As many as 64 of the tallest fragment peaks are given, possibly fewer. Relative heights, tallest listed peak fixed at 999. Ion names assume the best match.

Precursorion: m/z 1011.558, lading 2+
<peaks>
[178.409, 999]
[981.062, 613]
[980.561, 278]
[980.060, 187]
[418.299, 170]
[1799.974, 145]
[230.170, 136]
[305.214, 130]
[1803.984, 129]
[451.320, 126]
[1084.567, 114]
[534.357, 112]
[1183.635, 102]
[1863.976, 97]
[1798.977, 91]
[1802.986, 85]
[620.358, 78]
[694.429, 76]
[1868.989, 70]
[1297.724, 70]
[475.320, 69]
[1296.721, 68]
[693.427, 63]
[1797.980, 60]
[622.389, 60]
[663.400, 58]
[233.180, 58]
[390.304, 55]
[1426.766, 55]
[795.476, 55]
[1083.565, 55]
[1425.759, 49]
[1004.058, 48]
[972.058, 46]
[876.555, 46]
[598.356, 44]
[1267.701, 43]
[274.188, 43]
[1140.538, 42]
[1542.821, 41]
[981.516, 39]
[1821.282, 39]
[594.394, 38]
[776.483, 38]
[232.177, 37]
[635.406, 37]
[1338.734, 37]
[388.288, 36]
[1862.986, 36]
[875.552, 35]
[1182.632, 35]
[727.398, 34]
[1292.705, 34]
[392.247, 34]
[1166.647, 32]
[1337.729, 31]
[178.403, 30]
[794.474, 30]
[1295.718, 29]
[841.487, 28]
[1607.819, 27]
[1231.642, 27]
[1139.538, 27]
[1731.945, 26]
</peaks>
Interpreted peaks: 451.32 y1+ +K(tmtpro), 598.36 y2+ +M(ox), 727.40 y3+ +E, 418.30 b1+ +(tmtpro)-L, 475.32 b2+ +G, 622.39 b3+ +F, 693.43 b4+ +A, 794.47 b5+ +T, 1083.57 b8+ +SSD, 1182.63 b9+ +V, 1295.72 b10+ +I, 534.36 y2-CH4SO+, 663.40 y3-CH4SO+, 776.48 y4-CH4SO+, 875.55 y5-CH4SO+, 390.30 a1+, 594.39 a3+, 305.21 intact tag
Leading candidate: (tmtpro)-LGFATSSDVIEM(ox)K(tmtpro) [0.90]
Chemical formula: C77[13C]14H150N16[15N]4O28S
Monoisotopic mass: 2021.1000 Da
Bond coverage: 10 of 12
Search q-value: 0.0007
Source protein: Exosome RNA helicase MTR4 (MTREX, P42285)
Protein positions: 861-873
Observed mass: 2021.101 Da

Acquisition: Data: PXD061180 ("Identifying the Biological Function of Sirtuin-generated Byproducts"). Derived from Homo sapiens. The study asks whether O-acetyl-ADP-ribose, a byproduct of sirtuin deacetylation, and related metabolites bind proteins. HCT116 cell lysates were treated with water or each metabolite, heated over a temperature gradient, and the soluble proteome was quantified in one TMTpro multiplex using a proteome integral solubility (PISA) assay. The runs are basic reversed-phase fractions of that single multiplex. The sample: strain: HCT116; material: cell lysate; extract: soluble fraction after 48-58 °C heat gradient; multiplexed treatments: water control, O-acetyl-ADP-ribose, ADP-ribose, nicotinamide, NAD, AMP (1 mM each). The sample was digested using trypsin. The mass spectrometer used was Orbitrap Fusion Lumos, with HCD as the fragmentation method.